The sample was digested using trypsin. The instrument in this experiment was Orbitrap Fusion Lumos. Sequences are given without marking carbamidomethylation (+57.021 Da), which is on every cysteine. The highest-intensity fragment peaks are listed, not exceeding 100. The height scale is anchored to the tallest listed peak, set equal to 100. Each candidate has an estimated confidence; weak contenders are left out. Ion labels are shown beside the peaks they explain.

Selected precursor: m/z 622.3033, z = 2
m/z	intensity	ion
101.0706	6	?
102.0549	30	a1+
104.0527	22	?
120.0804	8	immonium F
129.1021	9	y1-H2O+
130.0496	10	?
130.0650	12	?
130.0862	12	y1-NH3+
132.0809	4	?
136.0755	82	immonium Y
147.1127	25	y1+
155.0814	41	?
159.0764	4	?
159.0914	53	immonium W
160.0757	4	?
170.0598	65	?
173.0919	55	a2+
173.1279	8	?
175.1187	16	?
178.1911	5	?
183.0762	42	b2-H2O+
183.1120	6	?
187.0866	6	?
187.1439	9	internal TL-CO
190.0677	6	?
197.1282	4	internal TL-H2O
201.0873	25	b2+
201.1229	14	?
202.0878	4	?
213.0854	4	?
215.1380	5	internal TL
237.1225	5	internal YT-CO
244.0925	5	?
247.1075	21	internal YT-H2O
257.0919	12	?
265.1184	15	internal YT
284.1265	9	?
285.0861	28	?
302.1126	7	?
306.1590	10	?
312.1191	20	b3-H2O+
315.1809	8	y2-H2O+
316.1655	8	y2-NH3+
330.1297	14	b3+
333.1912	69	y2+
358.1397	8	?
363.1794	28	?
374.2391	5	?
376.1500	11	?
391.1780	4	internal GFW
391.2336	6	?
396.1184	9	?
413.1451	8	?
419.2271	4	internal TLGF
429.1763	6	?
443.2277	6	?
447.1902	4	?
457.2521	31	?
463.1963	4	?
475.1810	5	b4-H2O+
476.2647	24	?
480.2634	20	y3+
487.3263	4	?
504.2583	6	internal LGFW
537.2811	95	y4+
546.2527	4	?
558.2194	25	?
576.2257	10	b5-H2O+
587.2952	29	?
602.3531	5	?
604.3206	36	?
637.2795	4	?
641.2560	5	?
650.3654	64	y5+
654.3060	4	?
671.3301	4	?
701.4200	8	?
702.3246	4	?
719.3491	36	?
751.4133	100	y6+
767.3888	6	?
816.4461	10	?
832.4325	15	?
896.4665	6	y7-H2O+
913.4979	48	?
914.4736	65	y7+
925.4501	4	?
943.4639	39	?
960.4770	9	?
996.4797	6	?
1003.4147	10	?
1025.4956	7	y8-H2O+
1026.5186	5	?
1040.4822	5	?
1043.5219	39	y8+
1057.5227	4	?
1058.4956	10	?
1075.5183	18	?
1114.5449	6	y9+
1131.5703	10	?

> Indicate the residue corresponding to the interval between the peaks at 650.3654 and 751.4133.
For a gap of 101.0479, the match is threonine (T), with residue mass 101.0477.

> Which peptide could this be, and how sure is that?
1. EAEYTLGFWK 0.99

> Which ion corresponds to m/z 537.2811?
The peak at m/z 537.2811 is assigned to y4+, which represents the last 4 residues (GFWK), charge 1+.

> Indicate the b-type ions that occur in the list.
b2 and b3.

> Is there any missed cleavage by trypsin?
The peptide contains none.